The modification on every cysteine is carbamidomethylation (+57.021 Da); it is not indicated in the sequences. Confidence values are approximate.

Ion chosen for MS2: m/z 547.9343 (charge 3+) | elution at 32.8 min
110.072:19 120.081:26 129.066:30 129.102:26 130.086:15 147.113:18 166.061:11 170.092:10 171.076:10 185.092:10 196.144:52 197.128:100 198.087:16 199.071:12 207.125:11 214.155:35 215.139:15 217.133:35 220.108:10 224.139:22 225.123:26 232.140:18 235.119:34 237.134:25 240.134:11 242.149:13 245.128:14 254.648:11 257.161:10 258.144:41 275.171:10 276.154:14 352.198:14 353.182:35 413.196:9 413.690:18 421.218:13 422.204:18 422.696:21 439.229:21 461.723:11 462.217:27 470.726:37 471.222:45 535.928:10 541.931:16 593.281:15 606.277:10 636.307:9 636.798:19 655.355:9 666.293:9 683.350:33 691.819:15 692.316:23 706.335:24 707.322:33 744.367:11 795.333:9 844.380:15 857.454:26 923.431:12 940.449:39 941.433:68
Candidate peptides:
* QIQSPFPHTN[Deamidated]SEQK (fairly confident)
* QIQSPFPHTNSEQ[Deamidated]K (doubtful)
The peaks do not settle the modification site.
Elemental formula: C71H108N20O25; Calculated monoisotopic mass: 1640.7794 Da; Precursor error: +1.0 ppm; Bond coverage: 9 of 13; From protein: Protein shisa-2 homolog (SHISA2, Q6UWI4); Position in protein: 275-288; Protein's organism: Homo sapiens; Residues whose order the peaks leave open: Q1-I2, P5-F6, N10-E12
What each peak is under the best match:
y1 147.113
y2 275.171
y5 606.277
y6 707.322
y7 844.380
y7^2+ 422.696
y8 941.433
y8^2+ 471.222
y10^2+ 593.281
y11^2+ 636.798
b2 242.149
y1-18 129.102
y1-17 130.086
y2-18 257.161
y2-17 258.144
y7-18^2+ 413.690
y8-18 923.431
y8-18^2+ 462.217
y12-18^2+ 691.819
y12-17^2+ 692.316
b2-18 224.139
b2-17 225.123
b3-18 352.198
b3-17 353.182
b4-18 439.229
b6-18 683.350
a2 214.155
p-18^3+ 541.931
SP internal 185.092
PH-28 internal 207.125
PF-28 internal 217.133
PH internal 235.119
PF internal 245.128
imm. H 110.072
imm. F 120.081

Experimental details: The sample was obtained from Homo sapiens. The enzyme used for digestion was trypsin. Fragmentation was done with HCD.